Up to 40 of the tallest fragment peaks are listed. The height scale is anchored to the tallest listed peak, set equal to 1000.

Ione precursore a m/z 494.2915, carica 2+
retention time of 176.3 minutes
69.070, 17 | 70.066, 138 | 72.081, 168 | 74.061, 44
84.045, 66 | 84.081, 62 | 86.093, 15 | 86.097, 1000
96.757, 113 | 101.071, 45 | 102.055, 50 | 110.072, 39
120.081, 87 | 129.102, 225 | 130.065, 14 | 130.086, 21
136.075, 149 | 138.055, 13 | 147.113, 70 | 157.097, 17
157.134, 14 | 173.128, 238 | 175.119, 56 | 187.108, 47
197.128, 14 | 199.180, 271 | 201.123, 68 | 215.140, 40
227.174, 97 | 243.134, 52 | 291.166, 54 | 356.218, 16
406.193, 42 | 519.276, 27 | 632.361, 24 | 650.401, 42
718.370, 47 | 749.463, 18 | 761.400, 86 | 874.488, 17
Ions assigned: y1 +K (147.113); y3 +SG (291.166); y4 +D (406.193); y5 +I (519.276); y6 +L (632.361); y7 +E (761.400); y8 +L (874.488); b2 +IL (227.174); b3 +E (356.218); y1-H2O (129.102); y1-NH3 (130.086); y2-NH3 (187.108); a2 (199.180); internal-LE-CO (215.140); internal-LE (243.134); immonium E-H2O (84.045); immonium K-NH3 (84.081); immonium L/I (86.097); immonium E (102.055)
Matches:
- ILELIDSGK (almost certain, 99%)
Mods: none; Chemical formula: C44H78N10O15; Calculated mass: 986.5648 Da; Precursor error: +3.7 ppm; Backbone bonds with an ion: 7 of 8; Protein match: Aldehyde dehydrogenase domain-containing protein (TRIADDRAFT_37388, B3RSM9); Protein positions: 346-354; Stretches of unproven order: S7-G8

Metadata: The sample material stems from Trichoplax sp. H2. Conditions of this sample: material: whole animals. Peptides were generated by digestion with trypsin. Recorded with HCD fragmentation (instrument: Q Exactive).